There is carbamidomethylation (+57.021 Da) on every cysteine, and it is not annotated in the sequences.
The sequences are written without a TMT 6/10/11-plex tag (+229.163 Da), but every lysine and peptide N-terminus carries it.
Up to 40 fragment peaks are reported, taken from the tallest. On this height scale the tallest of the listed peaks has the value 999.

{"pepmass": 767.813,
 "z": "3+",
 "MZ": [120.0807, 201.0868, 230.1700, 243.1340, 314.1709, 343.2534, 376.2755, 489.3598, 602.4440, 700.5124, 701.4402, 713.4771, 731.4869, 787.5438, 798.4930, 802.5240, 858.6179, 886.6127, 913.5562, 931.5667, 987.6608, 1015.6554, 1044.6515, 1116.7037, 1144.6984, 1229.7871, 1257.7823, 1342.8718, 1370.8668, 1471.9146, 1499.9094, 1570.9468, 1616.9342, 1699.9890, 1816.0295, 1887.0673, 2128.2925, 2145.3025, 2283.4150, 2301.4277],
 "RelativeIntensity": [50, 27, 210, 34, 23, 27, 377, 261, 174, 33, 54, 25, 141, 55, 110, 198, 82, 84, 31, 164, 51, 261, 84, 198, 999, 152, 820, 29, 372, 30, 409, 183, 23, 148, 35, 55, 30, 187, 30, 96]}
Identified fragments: 376.2755 y1; 489.3598 y2; 602.4440 y3; 731.4869 y4; 802.5240 y5; 931.5667 y6; 1044.6515 y7; 343.2534 b1; 700.5124 b2; 787.5438 b3; 886.6127 b4; 1015.6554 b5; 1144.6984 b6; 1257.7823 b7; 1370.8668 b8; 1499.9094 b9; 1570.9468 b10; 1699.9890 b11; 713.4771 y4-H2O; 913.5562 y6-H2O; 858.6179 a4; 987.6608 a5; 1116.7037 a6; 1229.7871 a7; 1342.8718 a8; 1471.9146 a9; 2301.4277 parent; 201.0868 internal-EA; 243.1340 internal-EL; 314.1709 internal-LEA; 230.1700 cleaved tag
Peptide call: IKSVEELLEAELLK - 0.99
Molecular formula: C97[13C]12H188N19[15N]3O30
Matched intensity: 91%
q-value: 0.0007
Neutral mass: 2300.417 Da

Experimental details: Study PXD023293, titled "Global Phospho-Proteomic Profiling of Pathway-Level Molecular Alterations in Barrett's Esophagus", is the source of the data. The biological material was derived from Homo sapiens. Protease for the digest: trypsin. Instrument of acquisition: Q Exactive HF-X. Processing: isotope clusters collapsed and converted to charge 1; other peaks left as measured.